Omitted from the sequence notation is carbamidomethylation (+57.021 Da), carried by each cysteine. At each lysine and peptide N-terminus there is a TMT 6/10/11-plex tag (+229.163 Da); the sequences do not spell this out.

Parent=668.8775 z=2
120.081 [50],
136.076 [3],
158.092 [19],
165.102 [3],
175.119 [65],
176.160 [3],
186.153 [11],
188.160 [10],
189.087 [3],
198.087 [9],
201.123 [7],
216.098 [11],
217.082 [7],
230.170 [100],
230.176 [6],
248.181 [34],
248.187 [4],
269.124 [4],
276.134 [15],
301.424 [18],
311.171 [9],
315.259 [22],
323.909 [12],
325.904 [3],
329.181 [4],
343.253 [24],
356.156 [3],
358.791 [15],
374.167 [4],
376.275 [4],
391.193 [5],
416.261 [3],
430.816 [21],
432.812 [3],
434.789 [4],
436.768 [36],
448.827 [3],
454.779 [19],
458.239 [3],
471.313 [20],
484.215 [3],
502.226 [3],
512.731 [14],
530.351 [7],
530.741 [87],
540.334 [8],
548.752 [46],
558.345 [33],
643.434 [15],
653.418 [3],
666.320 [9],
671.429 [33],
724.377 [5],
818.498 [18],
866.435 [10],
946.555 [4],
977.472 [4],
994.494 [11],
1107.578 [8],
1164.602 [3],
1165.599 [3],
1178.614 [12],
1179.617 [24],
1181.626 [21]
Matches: {"LQSLFQSER": "99%"}
Elemental formula: C56[13C]4H98N15[15N]O18; Theoretical neutral mass: 1335.7350 Da; Mass error: +4.1 ppm; Bonds covered: 7 of 8; Taxon: Mus musculus; Order not shown by the fragments: S7-E8
Assignments:
mz,ion
175.12,y1 +R
391.19,y3 +SE
666.32,y5 +FQ
866.44,y7 +SL
994.49,y8 +Q
343.25,b1 +L
471.31,b2 +Q
558.35,b3 +S
671.43,b4 +L
818.50,b5 +F
946.56,b6 +Q
158.09,y1-NH3
374.17,y3-NH3
502.23,y4-NH3
977.47,y8-NH3
540.33,b3-H2O
653.42,b4-H2O
315.26,a1
530.35,a3
643.43,a4
311.17,int(QSL-H2O)
329.18,int(QSL)
120.08,imm F
230.17,intact tag

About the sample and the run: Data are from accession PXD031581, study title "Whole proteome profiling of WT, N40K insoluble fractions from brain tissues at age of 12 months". Species sampled: Mus musculus. The sample: run type: fraction series; material: hippocampus; time: 12 months of age; extract: RIPA-insoluble fraction (8 M urea, 2% SDS); tmt mix: wild type and N40K transgenic; fraction: 29. Peptides were generated by digestion with trypsin. The instrument was Q Exactive HF, and the fragmentation method was HCD.